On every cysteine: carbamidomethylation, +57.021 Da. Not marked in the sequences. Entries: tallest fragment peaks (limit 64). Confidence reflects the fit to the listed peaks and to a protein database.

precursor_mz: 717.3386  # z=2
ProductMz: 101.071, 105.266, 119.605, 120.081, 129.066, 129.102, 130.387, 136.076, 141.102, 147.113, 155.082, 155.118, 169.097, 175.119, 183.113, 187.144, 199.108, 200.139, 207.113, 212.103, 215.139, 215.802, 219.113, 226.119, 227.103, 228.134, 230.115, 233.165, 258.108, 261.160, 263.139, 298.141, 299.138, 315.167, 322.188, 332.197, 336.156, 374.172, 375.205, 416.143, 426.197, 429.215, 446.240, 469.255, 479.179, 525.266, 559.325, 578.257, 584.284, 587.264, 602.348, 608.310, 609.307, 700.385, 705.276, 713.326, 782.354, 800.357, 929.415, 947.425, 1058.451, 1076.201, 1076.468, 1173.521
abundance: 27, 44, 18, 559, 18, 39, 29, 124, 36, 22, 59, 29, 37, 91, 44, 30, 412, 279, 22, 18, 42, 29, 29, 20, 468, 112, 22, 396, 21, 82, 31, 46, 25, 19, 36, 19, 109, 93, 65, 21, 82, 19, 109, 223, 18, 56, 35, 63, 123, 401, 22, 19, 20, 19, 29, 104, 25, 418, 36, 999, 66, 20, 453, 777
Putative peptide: FLPEFSEDFFR [0.99]
Modifications: none
Elemental formula: C70H92N14O19
Calculated mass: 1432.6663 Da
Error: -2.6 ppm
Share of listed intensity explained: 76%
Backbone bonds with an ion: 9 of 10
Protein match: Peptidase family M49 (PBR_0117, D8DXT4)
Position in protein: 110-120
Taxon: Segatella baroniae
Residues the ladder does not order: F1-L2
Interpreted peaks: imm. F = 120.081, y1 = 175.119, int PE-CO = 199.108, int PE = 227.103, a2 = 233.165, b2 = 261.160, y2 = 322.188, int PEF = 374.172, y3 = 469.255, int FSED = 479.179, y9-H2O++ = 578.257, y4 = 584.284, y9++ = 587.264, int PEFSED = 705.276, y5 = 713.326, y6-H2O = 782.354, y6 = 800.357, y7-H2O = 929.415, y7 = 947.425, y8-H2O = 1058.451, y8 = 1076.468, y9 = 1173.521

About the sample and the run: Source species: Segatella baroniae B14. Experimental condition: strain: B14; material: cells; medium: M2-B. Digestion was done with trypsin. Data were collected with HCD fragmentation on Q Exactive HF.